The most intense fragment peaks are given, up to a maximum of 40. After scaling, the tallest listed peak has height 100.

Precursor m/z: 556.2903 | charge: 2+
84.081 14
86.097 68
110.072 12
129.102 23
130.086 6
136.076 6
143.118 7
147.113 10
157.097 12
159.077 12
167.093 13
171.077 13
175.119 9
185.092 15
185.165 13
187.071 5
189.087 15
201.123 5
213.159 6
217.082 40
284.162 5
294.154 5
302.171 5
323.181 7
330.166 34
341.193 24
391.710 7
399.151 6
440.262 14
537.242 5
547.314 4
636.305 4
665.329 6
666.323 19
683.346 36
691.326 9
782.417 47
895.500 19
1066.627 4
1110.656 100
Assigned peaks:
- y1 +K, 147.113
- y2 +H[+57.0215], 341.193
- y3 +V, 440.262
- y5 +QD, 683.346
- y6 +V, 782.417
- y6²⁺, 391.710
- y7 +I, 895.500
- b2 +TD, 217.082
- b3 +I, 330.166
- y1-H2O, 129.102
- y1-NH3, 130.086
- y2-H2O, 323.181
- y5-NH3, 666.323
- a2, 189.087
- a3, 302.171
- internal IV-CO, 185.165
- internal IV, 213.159
- internal VH[+57.0215], 294.154
- internal QDVH[+57.0215], 537.242
- imm(K-NH3), 84.081
- imm(L/I), 86.097
- imm(H), 110.072
Proposed peptide: TDIVQDVH[+57.0215]K
Certainty: probable
Modifications: carbamidomethylation on H8 | Explained intensity: 65%

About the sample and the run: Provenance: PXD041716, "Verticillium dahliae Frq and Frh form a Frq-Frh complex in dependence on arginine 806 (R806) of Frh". The sample material stems from Verticillium dahliae JR2. Enzyme used for proteolysis: trypsin. Analysis was carried out on Q Exactive HF. Multiply charged fragments may be listed at their singly charged m/z, since the data were charge-deconvoluted.